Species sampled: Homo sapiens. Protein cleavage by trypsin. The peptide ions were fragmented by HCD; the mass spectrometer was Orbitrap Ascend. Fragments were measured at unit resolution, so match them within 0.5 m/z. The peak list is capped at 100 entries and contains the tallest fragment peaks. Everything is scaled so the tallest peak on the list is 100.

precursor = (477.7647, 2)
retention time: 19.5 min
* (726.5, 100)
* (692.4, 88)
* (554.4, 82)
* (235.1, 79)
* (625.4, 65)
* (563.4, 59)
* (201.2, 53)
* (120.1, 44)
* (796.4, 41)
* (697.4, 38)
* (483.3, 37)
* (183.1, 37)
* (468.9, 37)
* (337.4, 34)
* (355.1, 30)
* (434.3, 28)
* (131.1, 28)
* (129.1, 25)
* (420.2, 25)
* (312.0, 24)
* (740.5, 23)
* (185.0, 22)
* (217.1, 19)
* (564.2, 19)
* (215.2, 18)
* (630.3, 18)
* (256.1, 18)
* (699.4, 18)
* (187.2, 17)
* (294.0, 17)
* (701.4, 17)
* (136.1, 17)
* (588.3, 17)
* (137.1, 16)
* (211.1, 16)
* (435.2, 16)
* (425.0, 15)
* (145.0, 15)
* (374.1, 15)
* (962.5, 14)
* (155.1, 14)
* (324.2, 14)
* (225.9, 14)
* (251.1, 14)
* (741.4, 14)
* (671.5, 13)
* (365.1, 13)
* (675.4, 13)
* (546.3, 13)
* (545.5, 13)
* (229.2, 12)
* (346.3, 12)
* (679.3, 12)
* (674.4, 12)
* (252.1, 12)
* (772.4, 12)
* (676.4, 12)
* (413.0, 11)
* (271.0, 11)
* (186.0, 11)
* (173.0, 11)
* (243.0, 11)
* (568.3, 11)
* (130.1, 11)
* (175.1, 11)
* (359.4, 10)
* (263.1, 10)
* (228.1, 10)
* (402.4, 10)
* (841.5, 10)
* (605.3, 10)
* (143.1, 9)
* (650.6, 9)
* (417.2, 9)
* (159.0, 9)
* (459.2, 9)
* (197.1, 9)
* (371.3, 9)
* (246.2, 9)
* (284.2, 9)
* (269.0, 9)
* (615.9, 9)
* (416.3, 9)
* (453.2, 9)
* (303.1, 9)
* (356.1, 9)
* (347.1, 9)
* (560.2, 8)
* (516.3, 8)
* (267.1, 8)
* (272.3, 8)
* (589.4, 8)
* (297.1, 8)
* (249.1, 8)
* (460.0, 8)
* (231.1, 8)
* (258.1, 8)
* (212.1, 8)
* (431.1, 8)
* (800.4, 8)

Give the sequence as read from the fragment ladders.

The precursor at m/z 477.7647 with charge 2+ has a neutral mass of 953.515 Da.

Beginning at water plus a proton (19.018), read the y ions from the C-terminus:
y 185.0: +166.0 = residues left unassigned
y 256.1: +71.1 = A
y 355.1: +99.0 = V
y 483.3: +128.2 = K/Q
y 554.4: +71.1 = A
y 625.4: +71.0 = A
y 726.5: +101.1 = T
From the end of the y ladder to the whole peptide (MH+): 228.0 = a gap (could be D + L/I, or E + V, or M + P, or N + N, in either order)

With a proton (1.007) as the starting point, the b ladder from the N-terminus reads:
b2 229.2: +228.2 = a gap (could be D + L/I, or E + V, or M + P, or N + N, in either order)
b 699.4: +470.2 = residues left unassigned
Last b -> MH+ - H2O (whole peptide): 237.1 = residues left unassigned

These singly charged ions give only part of the sequence: [228.2]TAA(K/Q)VA[166.0].

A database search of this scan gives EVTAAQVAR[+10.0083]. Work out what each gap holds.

228.2 Da is EV, whose residues add up to 228.111.
166.0 Da is R[+10.0083], whose residues add up to 166.109.
The peptide's calculated mass is 953.517 Da.

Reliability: high, 99%
Peak identities:
mz,ion
726.5,y7
554.4,y5
625.4,y6
201.2,a2
483.3,y4
468.9,prec-H2O++
355.1,y3
185.0,y1
256.1,y2
699.4,b7
211.1,b2-H2O
229.2,b2
356.1,y3 13C